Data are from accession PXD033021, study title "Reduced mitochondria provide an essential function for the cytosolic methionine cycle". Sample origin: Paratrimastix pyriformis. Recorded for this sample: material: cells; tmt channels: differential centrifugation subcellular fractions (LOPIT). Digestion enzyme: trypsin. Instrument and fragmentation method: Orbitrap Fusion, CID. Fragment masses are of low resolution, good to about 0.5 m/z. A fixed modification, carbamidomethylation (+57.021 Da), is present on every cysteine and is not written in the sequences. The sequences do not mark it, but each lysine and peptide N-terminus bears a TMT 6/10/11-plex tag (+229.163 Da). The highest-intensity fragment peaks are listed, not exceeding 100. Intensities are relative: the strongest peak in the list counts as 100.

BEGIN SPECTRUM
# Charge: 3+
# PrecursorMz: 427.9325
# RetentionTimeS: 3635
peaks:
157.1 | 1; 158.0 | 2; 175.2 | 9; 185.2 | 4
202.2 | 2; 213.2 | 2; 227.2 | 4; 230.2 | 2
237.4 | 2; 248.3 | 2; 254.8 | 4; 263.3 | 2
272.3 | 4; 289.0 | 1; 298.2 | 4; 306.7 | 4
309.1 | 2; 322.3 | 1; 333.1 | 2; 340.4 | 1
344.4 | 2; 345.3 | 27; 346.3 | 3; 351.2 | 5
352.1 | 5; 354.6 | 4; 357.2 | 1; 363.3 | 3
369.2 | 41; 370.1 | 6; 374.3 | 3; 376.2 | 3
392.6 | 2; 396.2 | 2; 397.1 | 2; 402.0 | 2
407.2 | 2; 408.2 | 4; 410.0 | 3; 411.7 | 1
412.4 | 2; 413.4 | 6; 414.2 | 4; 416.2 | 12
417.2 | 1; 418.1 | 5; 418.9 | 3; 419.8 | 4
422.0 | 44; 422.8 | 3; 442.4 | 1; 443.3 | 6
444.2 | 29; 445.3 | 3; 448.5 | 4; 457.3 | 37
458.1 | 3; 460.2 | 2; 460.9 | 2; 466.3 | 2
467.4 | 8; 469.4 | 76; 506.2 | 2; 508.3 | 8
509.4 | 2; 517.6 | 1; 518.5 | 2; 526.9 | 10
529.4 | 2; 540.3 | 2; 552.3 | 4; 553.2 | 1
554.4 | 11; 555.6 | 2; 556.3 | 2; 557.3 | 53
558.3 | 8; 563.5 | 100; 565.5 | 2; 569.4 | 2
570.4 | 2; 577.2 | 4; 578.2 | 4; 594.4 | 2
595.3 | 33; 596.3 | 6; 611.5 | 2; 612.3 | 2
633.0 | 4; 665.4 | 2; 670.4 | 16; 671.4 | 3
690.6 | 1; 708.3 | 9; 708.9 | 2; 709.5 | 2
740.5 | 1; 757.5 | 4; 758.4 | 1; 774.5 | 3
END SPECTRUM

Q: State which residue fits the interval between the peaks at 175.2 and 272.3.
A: The residue mass of proline (P) is 97.1, which matches the gap of 97.1.

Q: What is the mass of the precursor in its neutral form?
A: That works out to 1280.776 Da: (m/z − 1.00728) × 3.

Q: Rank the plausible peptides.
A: DVLLSRPPR
Probability: 0.99
Close rivals: none found

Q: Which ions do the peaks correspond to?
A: y1 175.2, y2 272.3, y3 369.2, y5 612.3, y5(2+) 306.7, y8(2+) 469.4, b1 345.3, b2 444.2, b3 557.3, b4 670.4, b5 757.5, b6(2+) 457.3, b8(2+) 554.4, a2 416.2, precursor-18(3+) 422.0, y3+i 370.1, b2+i 445.3, b3+i 558.3, b4+i 671.4, b5+i 758.4

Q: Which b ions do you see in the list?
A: b1, b2, b3, b4, b5, b6 and b8.

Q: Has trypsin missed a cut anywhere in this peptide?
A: There are none.

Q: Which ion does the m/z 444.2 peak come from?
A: The identity of the m/z 444.2 peak is b2: the first 2 residues (DV), charge 1+.

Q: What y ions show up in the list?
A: y1, y2, y3, y5 and y8.